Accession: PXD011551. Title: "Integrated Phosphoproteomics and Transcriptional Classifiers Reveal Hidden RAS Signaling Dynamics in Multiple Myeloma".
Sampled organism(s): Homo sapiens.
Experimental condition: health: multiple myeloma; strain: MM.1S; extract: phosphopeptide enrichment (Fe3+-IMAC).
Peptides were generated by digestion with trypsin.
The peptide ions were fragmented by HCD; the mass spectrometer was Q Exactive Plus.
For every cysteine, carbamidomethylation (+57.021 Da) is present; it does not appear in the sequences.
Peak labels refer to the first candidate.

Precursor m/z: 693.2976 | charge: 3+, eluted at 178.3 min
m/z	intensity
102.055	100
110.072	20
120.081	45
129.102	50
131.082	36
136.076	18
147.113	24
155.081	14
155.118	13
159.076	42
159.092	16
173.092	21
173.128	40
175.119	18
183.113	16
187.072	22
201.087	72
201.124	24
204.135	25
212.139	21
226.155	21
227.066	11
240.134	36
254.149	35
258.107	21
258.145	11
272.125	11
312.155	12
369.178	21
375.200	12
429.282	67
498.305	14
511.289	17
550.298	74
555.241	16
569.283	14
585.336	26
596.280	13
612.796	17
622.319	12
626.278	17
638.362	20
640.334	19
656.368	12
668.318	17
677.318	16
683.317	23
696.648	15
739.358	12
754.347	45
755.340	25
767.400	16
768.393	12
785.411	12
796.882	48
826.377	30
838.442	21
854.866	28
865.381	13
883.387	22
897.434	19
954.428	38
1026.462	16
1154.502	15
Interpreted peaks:
mz,ion
102.06,E immonium
429.28,y4+
129.10,y1-H2O+
754.35,y7+
159.08,b2+
954.43,y9+
240.13,int. SLG-H2O
131.08,a2+
254.15,b3-H2O+
854.87,y17-H3PO4++
585.34,y6-H3PO4+
204.14,y2+
147.11,y1+
683.32,y6+
883.39,y8+
258.11,int. GEA
640.33,b7-H3PO4+
897.43,b10-H3PO4+
511.29,b6-H3PO4+
1154.50,y11+
498.31,y5-H3PO4+
865.38,y8-H2O+
596.28,y5+
656.37,y7-H3PO4+
785.41,y8-H3PO4+
272.13,int. AEA
258.15,int. SLG
Interpretation: ASLGS[Phospho]LEGEAEAEASS[Phospho]PKGK
Estimated probability: 98%
Modified residues: phosphorylation on S5 and phosphorylation on S16
Protein: Neuroblast differentiation-associated protein AHNAK (AHNAK, Q09666)
Position in protein: 5748-5767
Measured neutral mass: 2076.871 Da
Order not fixed by the main ion series: A1-S2, L3-E9, A10-E11, P17-K18